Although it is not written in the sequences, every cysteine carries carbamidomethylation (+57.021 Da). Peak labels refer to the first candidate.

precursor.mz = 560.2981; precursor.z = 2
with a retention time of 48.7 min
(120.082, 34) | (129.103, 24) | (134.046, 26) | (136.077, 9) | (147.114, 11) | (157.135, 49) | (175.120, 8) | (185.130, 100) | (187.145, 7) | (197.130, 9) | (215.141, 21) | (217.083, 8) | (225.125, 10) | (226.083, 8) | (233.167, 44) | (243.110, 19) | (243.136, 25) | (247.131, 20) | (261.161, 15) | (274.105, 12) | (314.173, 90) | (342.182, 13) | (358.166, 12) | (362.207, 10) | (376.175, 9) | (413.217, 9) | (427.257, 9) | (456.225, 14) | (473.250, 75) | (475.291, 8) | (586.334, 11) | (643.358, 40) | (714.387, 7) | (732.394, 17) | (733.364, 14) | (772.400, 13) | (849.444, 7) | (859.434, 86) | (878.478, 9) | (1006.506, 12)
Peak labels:
y1: 175.120
y4: 473.250
y5: 586.334
y6: 643.358
y7: 772.400
y8: 859.434
y9: 1006.506
b2: 261.161
y4-NH3: 456.225
a2: 233.167
int. SEG: 274.105
immonium F: 120.082
Top hit: LFSEGIPSNR, probability 0.99
Formula: C49H78N14O16; Theoretical neutral mass: 1118.5720 Da; Precursor mass error: +8.6 ppm; Cleavages seen: 7 of 9; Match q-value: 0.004; Observed mass: 1118.582 Da
Apparently also in the isolation window: LKEYVSEVEQINTK, charge 3, m/z 560.64; its peaks: y1 147.114, y3 362.207, y4 475.291, y6 732.394, b7 849.444

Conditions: Proteins were cut into peptides with trypsin. Spectra were recorded on Orbitrap Fusion Lumos using HCD fragmentation.